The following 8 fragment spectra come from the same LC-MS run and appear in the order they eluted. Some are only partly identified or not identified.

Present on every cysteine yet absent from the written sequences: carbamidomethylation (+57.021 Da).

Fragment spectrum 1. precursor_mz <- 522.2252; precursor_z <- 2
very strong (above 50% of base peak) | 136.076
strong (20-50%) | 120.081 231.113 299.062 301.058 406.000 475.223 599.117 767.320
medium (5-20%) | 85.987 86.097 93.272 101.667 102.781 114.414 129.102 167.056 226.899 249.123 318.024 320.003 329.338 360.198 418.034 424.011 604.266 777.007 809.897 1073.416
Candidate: EFYEDANR
Conf.: 99%
Explained intensity: 38%
Bonds covered: 4 of 7
Species: Paramecium tetraurelia
Peaks accounted for: y3+ at 360.198, y4+ at 475.223, y5+ at 604.266, y6+ at 767.320, a2+ at 249.123, imm. F at 120.081, imm. Y at 136.076

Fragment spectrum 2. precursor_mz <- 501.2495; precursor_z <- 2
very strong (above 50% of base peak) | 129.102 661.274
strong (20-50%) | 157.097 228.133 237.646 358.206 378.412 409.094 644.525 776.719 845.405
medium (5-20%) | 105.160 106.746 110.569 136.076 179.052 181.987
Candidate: GVALCCPPK
Conf.: 90%
Explained intensity: 53%
Bonds covered: 3 of 8
Peaks accounted for: y7+ at 845.405, b2+ at 157.097, b3+ at 228.133, b6+ at 661.274, a2+ at 129.102

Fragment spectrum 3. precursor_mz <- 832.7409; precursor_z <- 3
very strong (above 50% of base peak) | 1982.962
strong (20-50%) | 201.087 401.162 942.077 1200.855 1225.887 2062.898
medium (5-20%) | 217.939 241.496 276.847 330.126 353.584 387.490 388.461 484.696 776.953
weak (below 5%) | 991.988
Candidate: AEEAIPETQEGEEGQEGQKPIVK
Conf.: 60%
Other candidates: something else [40%]
Peaks accounted for: y18+ at 1982.962, y18++ at 991.988, b2+ at 201.087, b3+ at 330.126, b4+ at 401.162

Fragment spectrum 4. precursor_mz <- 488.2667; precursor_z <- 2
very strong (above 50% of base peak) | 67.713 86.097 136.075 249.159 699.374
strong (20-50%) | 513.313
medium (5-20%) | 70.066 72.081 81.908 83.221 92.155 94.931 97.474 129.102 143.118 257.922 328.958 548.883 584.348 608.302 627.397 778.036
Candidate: YLDAPIQR
Conf.: 90%
Explained intensity: 61%
Bonds covered: 3 of 7
Peaks accounted for: y4+ at 513.313, y5+ at 584.348, y6+ at 699.374, a2+ at 249.159, imm. P at 70.066, imm. L/I at 86.097, imm. Y at 136.075

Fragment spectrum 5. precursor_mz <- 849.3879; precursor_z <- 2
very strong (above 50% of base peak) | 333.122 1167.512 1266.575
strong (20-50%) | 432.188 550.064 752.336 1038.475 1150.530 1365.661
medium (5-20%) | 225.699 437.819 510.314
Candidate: M[Oxidation]GQVVEADNLGEEYK
Conf.: 90%
Explained intensity: 72%
Bonds covered: 4 of 14
Peaks accounted for: y9+ at 1038.475, y10+ at 1167.512, y11+ at 1266.575, y12+ at 1365.661, b3+ at 333.122, b4+ at 432.188

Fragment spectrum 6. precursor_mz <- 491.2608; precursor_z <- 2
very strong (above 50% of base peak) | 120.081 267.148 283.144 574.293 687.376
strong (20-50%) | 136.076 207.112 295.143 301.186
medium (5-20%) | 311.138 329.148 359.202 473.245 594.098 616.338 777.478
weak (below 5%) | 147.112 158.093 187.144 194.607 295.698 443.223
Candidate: FFITNPSR
Conf.: 90%
Explained intensity: 64%
Bonds covered: 4 of 7
Peaks accounted for: y3+ at 359.202, y4+ at 473.245, y5+ at 574.293, y6+ at 687.376, b2+ at 295.143, y1-NH3+ at 158.093, a2+ at 267.148, imm. F at 120.081

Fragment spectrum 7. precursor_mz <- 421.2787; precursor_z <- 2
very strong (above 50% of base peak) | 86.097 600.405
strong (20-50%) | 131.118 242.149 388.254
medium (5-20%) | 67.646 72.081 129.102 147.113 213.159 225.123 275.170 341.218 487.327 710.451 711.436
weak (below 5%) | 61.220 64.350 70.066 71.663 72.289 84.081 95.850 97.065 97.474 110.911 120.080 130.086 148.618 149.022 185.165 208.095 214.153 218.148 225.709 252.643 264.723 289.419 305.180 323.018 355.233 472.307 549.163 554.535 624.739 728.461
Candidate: LQLVLGAK
Conf.: 99%
Explained intensity: 78%
Bonds covered: 7 of 7
Peaks accounted for: y1+ at 147.113, y2+ at 218.148, y3+ at 275.170, y4+ at 388.254, y5+ at 487.327, y6+ at 600.405, y7+ at 728.461, b2+ at 242.149, b3+ at 355.233, y1-H2O+ at 129.102, y1-NH3+ at 130.086, y7-NH3+ at 711.436, b2-NH3+ at 225.123, a2+ at 214.153, internal-LV-CO at 185.165, internal-LV at 213.159, internal-QLV at 341.218, imm. V at 72.081, imm. K-NH3 at 84.081, imm. L/I at 86.097

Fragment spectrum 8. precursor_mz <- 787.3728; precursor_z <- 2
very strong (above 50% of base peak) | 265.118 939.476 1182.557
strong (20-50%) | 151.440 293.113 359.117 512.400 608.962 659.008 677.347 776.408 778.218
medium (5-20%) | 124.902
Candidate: EYVDQYVLNSESK
Conf.: 90%
Explained intensity: 67%
Bonds covered: 5 of 12
Species: Paramecium tetraurelia
Peaks accounted for: y6+ at 677.347, y7+ at 776.408, y8+ at 939.476, y10+ at 1182.557, b2+ at 293.113, a2+ at 265.118

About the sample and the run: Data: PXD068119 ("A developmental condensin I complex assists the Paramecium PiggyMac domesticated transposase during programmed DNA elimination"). Source organism: Paramecium tetraurelia. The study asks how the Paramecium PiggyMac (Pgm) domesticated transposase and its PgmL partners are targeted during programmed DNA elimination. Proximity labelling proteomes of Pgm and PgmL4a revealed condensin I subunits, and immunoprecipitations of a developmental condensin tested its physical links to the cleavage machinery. Proximity-labelled proteins separated in gel; plugs destained, reduced (DTT), alkylated (IAA), trypsin digested, ZipTip desalted; nano-LC C18 98-min gradient on Q Exactive Plus, positive mode, Top20 HCD DDA. The peptides result from digestion with trypsin.